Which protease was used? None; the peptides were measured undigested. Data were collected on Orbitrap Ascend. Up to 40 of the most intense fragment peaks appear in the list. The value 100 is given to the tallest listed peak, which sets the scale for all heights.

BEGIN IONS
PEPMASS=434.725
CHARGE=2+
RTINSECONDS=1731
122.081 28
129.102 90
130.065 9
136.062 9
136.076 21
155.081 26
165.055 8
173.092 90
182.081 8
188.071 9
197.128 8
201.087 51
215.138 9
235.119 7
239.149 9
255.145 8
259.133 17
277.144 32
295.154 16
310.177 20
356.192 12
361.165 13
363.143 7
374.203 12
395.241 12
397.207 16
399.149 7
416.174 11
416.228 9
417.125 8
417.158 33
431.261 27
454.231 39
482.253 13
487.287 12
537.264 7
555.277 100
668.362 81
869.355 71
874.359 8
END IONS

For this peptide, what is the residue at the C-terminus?
Y, tyrosine.

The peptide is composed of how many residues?
8 residues long.

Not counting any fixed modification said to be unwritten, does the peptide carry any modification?
Negative.

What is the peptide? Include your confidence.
{"AEITGSKY": "high, 95%"}

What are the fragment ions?
182.081  y1
310.177  y2
397.207  y3
454.231  y4
555.277  y5
668.362  y6
201.087  b2
537.264  y5-H2O
173.092  a2
197.128  internal-IT-H2O
215.138  internal-IT
374.203  internal-TGSK
136.076  immonium Y

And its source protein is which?
Carboxypeptidase Q (CPQ, Q9Y646), residues 273 to 280.

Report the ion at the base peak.
That's y5 at m/z 555.277, in other words the last 5 residues (TGSKY), charge 1+.

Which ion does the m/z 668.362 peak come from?
The ion at m/z 668.362 is y6, corresponding to the last 6 residues (ITGSKY), charge 1+.